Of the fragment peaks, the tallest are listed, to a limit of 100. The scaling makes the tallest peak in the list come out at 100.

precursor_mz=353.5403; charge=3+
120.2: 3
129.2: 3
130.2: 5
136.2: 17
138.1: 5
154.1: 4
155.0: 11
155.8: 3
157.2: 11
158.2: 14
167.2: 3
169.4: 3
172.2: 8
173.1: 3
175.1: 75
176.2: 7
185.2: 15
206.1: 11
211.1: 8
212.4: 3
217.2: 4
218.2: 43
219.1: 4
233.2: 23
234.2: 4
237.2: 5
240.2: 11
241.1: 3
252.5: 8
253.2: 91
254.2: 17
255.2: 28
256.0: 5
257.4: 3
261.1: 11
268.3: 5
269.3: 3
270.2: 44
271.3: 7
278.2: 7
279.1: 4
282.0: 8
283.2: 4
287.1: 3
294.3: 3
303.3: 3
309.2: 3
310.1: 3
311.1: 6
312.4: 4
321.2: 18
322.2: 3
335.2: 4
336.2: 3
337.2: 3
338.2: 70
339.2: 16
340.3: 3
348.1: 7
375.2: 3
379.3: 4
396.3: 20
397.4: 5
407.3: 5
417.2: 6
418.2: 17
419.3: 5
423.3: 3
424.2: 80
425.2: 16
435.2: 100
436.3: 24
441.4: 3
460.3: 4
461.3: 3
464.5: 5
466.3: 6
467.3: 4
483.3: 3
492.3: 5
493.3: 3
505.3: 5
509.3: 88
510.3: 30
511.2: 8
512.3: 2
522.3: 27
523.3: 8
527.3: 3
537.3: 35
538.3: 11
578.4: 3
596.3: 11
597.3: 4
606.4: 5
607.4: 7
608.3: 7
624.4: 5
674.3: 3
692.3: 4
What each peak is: 175.1 is y1 +R, 338.2 is y2 +Y, 435.2 is y3 +P, 218.2 is y3++, 522.3 is y4 +S, 692.3 is y6 +GL, 270.2 is b2 +IR, 424.2 is b4 +PG, 537.3 is b5 +L, 624.4 is b6 +S, 157.2 is y1-H2O, 418.2 is y3-NH3, 419.3 is y3-NH3 13C, 425.2 is b4 13C, 436.3 is y3 13C, 523.3 is y4 13C, 538.3 is b5 13C
Hits:
* IRPGLSPYR, probability 99%
Formula: C48H79N15O12; Monoisotopic mass: 1057.6033 Da; Explained intensity: 44%; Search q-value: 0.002; Protein match: Neutral alpha-glucosidase AB (GANAB, Q14697); Specificity: one end was not made by the enzyme

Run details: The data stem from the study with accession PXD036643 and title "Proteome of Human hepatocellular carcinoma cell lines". Taxon: Homo sapiens. Conditions of this sample: run type: fraction series; strain: HCCLM3; material: cultured cells; health: hepatocellular carcinoma; medium: DMEM with 10% fetal bovine serum; extract: whole-cell lysate tryptic peptides, high-pH reversed-phase fractionated; fraction: 6. The proteins had been digested by trypsin. The mass spectrometer used was Q Exactive HF, with HCD as the fragmentation method. The fragment scans are low resolution (about ±0.5 m/z).